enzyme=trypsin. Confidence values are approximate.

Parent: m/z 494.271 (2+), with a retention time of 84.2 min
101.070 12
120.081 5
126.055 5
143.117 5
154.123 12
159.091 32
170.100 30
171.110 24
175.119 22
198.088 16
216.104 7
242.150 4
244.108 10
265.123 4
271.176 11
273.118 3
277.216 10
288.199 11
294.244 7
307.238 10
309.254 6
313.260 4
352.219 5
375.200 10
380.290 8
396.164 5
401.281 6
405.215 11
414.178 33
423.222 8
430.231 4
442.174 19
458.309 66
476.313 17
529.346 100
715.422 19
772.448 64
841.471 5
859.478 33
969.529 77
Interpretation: QSGWAGILR
Chance of being right: 0.99
PTMs: none; Formula: C44H70N14O12; Explained intensity: 59%; Bonds covered: 8 of 8; Measured neutral mass: 986.527 Da; Specificity: one end was not made by the enzyme
Identified fragments:
- a_1, 101.070
- imm W, 159.091
- y_1, 175.119
- b_2-H2O, 198.088
- int AGI, 242.150
- int GW, 244.108
- y_2-NH3, 271.176
- b_3, 273.118
- y_2, 288.199
- y_3, 401.281
- b_4-NH3, 442.174
- y_4, 458.309
- y_5, 529.346
- y_6, 715.422
- y_7, 772.448
- y_8-H2O, 841.471
- y_8, 859.478